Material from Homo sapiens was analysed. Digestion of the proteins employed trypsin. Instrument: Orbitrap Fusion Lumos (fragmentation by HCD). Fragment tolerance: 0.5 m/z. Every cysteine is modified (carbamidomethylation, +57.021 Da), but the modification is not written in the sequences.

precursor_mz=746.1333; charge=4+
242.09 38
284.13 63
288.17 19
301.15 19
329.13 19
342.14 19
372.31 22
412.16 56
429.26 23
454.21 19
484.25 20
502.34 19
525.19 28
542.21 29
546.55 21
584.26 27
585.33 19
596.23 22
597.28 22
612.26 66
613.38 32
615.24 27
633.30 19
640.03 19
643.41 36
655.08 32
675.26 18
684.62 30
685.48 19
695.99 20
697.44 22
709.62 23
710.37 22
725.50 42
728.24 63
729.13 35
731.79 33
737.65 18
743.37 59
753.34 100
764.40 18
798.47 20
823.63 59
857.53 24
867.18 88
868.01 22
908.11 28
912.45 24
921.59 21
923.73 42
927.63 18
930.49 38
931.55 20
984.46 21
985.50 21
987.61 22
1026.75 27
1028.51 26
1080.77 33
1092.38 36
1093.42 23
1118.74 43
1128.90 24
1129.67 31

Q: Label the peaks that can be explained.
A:
753.34 y19+++
867.18 y14++
612.26 b6
284.13 y2
823.63 y13++
923.73 y15++
725.50 b7
242.09 b2
1092.38 y8 or b20++
1080.77 y18++
613.38 b6 13C
584.26 y4
1128.90 y19++
697.44 y5 or a7
596.23 y9++
987.61 y16++
798.47 y6

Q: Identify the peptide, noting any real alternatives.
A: LQAELGIPGEQISPEDIVFM(+15.99)TIYHHK - confident